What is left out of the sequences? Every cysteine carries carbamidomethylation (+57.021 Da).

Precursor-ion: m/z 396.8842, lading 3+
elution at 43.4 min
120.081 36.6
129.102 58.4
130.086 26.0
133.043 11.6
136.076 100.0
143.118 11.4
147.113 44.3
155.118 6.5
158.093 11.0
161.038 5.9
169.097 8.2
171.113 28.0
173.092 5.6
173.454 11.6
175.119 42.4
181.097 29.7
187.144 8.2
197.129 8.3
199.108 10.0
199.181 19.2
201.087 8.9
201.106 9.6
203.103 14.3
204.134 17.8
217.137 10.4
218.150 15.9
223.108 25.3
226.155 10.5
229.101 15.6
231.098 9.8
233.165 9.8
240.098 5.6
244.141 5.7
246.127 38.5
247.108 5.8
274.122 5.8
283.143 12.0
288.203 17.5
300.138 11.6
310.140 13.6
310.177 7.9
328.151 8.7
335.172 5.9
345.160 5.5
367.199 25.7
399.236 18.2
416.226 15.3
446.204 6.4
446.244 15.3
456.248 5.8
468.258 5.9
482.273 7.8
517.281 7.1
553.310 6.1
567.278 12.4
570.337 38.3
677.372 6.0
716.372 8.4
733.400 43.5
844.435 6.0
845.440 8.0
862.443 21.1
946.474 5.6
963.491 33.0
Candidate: KPTEYAT[-18.0106]QLR
Posterior probability: 0.90
PTMs: dehydration on T7
Formula: C53H85N15O16
Monoisotopic mass: 1187.6299 Da
Error: +0.8 ppm
Share of listed intensity explained: 39%
From protein: Small ribosomal subunit protein uS4 (rpsD, Q8RE43)
Residues: 39-48
Protein's organism: Fusobacterium nucleatum
Neutral mass: 1187.631 Da
What each peak is: imm Y = 136.08; y1-NH3 = 158.09; y1 = 175.12; b2 = 226.16; int. AT[-18.0106]Q = 283.14; y2 = 288.20; int. PTE-H2O = 310.14; b3-NH3 = 310.18; int. PTE = 328.15; y3-NH3 = 399.24; int. YAT[-18.0106]Q = 446.20; b4 = 456.25; y4-NH3 = 482.27; y5-NH3 = 553.31; y5 = 570.34; y6-NH3 = 716.37; y6 = 733.40; y7-H2O = 844.44; y7 = 862.44; y8 = 963.49

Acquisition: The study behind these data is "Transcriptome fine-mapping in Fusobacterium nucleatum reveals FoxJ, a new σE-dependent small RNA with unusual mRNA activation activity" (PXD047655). Source species: Fusobacterium nucleatum subsp. nucleatum ATCC 23726. Experimental condition: strain: ATCC 23726; material: cells; genome: NZ_CP028109.1. The digestion used trypsin. Instrument used: Orbitrap Fusion. Fragmentation used: HCD.